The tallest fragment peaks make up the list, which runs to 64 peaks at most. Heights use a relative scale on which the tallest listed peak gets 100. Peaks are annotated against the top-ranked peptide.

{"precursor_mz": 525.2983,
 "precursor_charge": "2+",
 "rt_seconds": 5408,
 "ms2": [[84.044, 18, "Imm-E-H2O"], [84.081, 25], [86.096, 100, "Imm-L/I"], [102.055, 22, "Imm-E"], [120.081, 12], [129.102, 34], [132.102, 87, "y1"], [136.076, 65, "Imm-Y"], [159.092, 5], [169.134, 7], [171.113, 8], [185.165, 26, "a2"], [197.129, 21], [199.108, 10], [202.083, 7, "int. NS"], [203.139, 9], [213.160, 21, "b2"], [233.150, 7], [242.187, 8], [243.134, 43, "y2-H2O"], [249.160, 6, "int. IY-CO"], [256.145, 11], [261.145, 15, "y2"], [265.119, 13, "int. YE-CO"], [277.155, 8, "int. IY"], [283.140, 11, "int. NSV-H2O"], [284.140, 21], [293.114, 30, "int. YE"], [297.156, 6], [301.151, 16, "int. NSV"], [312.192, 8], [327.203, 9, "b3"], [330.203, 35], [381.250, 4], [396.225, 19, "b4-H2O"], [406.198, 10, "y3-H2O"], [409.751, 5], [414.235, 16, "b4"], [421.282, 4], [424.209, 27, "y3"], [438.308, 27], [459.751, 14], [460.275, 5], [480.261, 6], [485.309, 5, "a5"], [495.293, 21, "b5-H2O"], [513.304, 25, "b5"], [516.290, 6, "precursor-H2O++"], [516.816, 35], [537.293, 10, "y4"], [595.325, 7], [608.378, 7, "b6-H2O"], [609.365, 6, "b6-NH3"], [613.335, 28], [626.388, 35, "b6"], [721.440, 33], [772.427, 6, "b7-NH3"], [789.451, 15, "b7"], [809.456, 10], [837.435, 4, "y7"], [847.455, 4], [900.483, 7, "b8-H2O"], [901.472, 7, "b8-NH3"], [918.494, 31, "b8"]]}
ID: VINSVIYEL (confident)
Elemental formula: C49H80N10O15 | Mass error: +1.5 ppm | Explained intensity: 65% | Bonds covered: 7 of 8 | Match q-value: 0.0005 | Order not shown by the fragments: V1-I2
Probable second peptide in the scan: KLPVPWPTL, charge 2, m/z 525.82; its peaks: y2 233.15, b2 242.19, y3 330.20, b4 438.31, y5 613.34, b6 721.44, y7 809.46

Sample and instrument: Origin (species): Homo sapiens. Sample conditions: run type: fraction series; strain: SK-N-MC expressing HLA-A*02:01; material: cells; health: Ewing sarcoma; treatment: interferon gamma; dose: 100 IU/mL; time: 24 h; extract: HLA class I peptides (bb7.2 immunoprecipitation); fraction: 7. The peptides were analyzed without enzymatic digestion. The spectra come from Orbitrap Fusion, and fragmentation was by HCD.